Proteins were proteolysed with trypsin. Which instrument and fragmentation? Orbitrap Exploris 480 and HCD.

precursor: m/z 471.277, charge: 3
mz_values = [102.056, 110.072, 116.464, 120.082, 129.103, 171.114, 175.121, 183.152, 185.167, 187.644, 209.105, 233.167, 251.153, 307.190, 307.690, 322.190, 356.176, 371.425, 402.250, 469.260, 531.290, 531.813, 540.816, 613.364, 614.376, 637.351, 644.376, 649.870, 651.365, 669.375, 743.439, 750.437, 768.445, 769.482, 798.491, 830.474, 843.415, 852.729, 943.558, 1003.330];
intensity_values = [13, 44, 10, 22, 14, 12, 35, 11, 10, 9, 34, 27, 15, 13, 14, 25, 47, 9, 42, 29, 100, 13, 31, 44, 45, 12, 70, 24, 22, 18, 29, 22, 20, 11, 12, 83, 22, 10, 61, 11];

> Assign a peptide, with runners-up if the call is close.
IFAHLSVLENLR
Match probability: 0.99

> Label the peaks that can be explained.
175.121 y1+ | 402.250 y3+ | 531.290 y4+ | 644.376 y5+ | 743.439 y6+ | 830.474 y7+ | 943.558 y8+ | 540.816 y9++ | 649.870 y11++ | 469.260 b4+ | 669.375 b6+ | 768.445 b7+ | 531.813 y9-H2O++ | 651.365 b6-H2O+ | 750.437 b7-H2O+ | 233.167 a2+ | 209.105 internal-AH | 251.153 internal-HL | 322.190 internal-AHL | 356.176 internal-FAH | 102.056 immonium E | 110.072 immonium H | 120.082 immonium F

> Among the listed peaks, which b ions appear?
b4, b6 and b7.